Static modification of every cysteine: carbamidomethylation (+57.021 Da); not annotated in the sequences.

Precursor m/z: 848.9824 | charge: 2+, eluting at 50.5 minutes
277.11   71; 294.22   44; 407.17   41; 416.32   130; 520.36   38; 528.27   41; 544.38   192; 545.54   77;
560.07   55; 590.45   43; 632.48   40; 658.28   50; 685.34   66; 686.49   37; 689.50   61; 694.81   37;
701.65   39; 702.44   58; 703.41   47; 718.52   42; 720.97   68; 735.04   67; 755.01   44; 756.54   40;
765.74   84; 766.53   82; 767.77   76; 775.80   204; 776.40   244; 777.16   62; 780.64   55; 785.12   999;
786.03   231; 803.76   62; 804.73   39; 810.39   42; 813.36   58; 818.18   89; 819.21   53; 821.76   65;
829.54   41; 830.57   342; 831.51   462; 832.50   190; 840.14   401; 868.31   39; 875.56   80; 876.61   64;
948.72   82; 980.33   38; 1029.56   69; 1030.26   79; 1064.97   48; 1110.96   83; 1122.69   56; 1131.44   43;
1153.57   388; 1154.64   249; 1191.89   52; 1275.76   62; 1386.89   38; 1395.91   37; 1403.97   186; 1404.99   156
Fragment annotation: y3 (416.32) | y4 (544.38) | y11 (1403.97) | y11^2 (702.44) | y12^2 (780.64) | b2 (294.22) | b4 (520.36) | b7 (875.56) | b9 (1153.57) | b12^2 (776.40) | b2-NH3 (277.11) | a6 (718.52) | prec-H2O^2 (840.14) | y4 isotope (545.54) | b9 isotope (1154.64) | y11 isotope (1404.99)
Rank 1: HRPELIEYDKLRK (firm, 99%)
Theoretical neutral mass: 1695.9420 Da
Explained intensity: 34%
From protein: Actinin alpha 4 (ACTN4, A0A8C0N6D7)
Taxon: Canis lupus

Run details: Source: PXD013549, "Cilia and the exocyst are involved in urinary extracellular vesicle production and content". Species: Canis lupus familiaris. Sample conditions: strain: MDCK; material: extracellular vesicles from conditioned medium; medium: MEM with 5% exosome-depleted FBS; extract: ultracentrifugation pellet, tryptic digest. Digestion protease: trypsin. Data acquired on LTQ Orbitrap Elite. Low-resolution MS/MS; allow 0.5 m/z on fragment masses.